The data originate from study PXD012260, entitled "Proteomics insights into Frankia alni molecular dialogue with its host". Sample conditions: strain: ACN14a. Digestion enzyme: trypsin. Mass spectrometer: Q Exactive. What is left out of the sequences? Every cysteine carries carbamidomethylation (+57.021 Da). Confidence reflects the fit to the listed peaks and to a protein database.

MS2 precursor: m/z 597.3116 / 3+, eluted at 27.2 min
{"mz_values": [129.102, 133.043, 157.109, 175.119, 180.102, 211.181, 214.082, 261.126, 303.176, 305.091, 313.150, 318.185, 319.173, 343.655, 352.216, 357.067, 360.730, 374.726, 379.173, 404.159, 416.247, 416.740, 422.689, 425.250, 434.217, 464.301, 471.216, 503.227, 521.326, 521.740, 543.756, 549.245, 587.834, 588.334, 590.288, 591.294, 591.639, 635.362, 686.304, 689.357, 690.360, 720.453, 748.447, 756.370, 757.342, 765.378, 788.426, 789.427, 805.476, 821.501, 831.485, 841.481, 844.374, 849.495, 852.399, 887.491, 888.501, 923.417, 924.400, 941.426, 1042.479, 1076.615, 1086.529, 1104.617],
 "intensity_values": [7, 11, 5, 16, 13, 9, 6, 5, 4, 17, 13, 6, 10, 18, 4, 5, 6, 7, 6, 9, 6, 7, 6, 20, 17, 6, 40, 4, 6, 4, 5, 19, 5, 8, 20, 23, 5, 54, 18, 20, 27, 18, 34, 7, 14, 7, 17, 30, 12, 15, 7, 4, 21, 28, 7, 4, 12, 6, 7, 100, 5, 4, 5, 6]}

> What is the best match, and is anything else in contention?
RPPLGNLTPSAHDMQR
Posterior probability: 99%
Competing matches: -

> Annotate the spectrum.
157.109 y1-H2O
175.119 y1
303.176 y2
318.185 b6²⁺
343.655 y5²⁺
374.726 b7²⁺
379.173 y6²⁺
416.247 b8-H2O²⁺
416.740 b8-NH3²⁺
422.689 y7²⁺
425.250 b8²⁺
434.217 y3
464.301 b4
471.216 y8²⁺
521.740 y9²⁺
549.245 y4
591.639 p-NH3³⁺
635.362 b6
686.304 y5
720.453 a7
748.447 b7
757.342 y6
821.501 a8
831.485 b8-H2O
844.374 y7
849.495 b8
923.417 y8-H2O
924.400 y8-NH3
941.426 y8
1042.479 y9
1076.615 a11
1104.617 b11

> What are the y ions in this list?
y1, y2, y3, y4, y5, y6, y7, y8 and y9.